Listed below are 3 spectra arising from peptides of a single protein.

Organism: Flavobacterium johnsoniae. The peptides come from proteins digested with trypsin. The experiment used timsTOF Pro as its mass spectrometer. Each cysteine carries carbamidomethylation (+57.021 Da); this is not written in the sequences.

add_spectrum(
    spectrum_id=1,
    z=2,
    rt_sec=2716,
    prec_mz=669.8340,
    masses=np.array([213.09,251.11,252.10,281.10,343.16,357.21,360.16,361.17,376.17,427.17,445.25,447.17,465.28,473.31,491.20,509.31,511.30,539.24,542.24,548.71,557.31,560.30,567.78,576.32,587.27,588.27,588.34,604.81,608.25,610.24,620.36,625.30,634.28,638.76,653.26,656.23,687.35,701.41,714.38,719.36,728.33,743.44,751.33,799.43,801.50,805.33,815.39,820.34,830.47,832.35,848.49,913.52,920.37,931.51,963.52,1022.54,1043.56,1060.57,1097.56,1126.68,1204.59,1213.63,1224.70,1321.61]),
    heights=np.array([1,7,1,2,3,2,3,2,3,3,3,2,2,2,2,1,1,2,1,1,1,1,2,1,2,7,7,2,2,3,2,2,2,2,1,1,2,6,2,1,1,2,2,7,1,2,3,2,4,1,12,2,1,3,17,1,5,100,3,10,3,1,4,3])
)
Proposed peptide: DYPDFLDVQVK
Estimated confidence: high
Fragment matches: 213.09 [internal PD], 251.11 [a2], 343.16 [internal DVQ], 357.21 [y3-NH3], 360.16 [internal PDF], 473.31 [y4], 588.27 [internal PDFLD], 588.34 [y5], 701.41 [y6], 751.33 [b6], 830.47 [y7-H2O], 848.49 [y7], 963.52 [y8], 1043.56 [y9-NH3], 1060.57 [y9]

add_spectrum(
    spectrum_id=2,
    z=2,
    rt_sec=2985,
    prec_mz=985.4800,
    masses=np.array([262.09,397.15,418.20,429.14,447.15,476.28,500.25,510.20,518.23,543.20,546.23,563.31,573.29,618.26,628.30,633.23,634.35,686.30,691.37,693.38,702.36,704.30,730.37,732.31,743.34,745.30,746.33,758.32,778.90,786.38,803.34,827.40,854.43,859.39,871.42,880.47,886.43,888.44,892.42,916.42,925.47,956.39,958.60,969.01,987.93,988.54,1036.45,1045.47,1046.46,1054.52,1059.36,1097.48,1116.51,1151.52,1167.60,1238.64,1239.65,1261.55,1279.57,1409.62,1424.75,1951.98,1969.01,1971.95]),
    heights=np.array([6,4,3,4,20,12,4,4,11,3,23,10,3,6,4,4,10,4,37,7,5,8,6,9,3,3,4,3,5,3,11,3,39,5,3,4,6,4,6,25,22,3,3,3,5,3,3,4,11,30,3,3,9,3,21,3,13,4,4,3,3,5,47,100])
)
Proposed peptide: GEMEVWALEAYGASSTLR
Estimated confidence: high
Fragment matches: 429.14 [b4-H2O], 447.15 [b4], 476.28 [y4], 500.25 [internal WALE], 518.23 [a5], 546.23 [b5], 563.31 [y5], 634.35 [y6], 691.37 [y7], 732.31 [b6], 803.34 [b7], 854.43 [y8], 892.42 [y16^2], 916.42 [b8], 925.47 [y9], 1045.47 [b9], 1054.52 [y10], 1116.51 [b10], 1167.60 [y11], 1238.64 [y12], 1261.55 [b11-H2O], 1279.57 [b11]

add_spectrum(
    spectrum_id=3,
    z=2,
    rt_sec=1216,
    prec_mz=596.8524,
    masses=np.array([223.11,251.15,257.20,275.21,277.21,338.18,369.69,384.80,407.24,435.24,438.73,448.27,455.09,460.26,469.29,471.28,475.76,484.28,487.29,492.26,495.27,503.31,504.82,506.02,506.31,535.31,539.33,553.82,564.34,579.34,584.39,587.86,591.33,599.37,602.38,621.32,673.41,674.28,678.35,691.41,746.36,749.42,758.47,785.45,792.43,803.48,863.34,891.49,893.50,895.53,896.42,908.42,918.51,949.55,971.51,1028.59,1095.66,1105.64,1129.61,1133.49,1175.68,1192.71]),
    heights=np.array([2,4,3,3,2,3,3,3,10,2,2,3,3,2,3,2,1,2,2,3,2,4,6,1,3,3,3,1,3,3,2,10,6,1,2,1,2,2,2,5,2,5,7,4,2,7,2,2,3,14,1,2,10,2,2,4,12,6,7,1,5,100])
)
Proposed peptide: PSLHGVVLDKK
Estimated confidence: high
Fragment matches: 275.21 [y2], 338.18 [internal SLH], 407.24 [a4], 435.24 [b4], 448.27 [y8^2], 492.26 [b5], 503.31 [y4], 504.82 [y9^2], 539.33 [y10-H2O^2], 584.39 [y5-H2O], 587.86 [prec-H2O^2], 591.33 [b6], 602.38 [y5], 758.47 [y7], 785.45 [b8-H2O], 803.48 [b8], 895.53 [y8], 918.51 [b9], 1028.59 [b10-H2O], 1095.66 [y10], 1192.71 [prec]

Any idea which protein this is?
DNA-directed RNA polymerase subunit beta (rpoB, A5FIJ3).

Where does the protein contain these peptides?
DYPDFLDVQVK (19-29), PSLHGVVLDKK (887-897), GEMEVWALEAYGASSTLR (1200-1217).

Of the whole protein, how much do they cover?
The sequence coverage is 40 of 1270 residues, equal to 3%.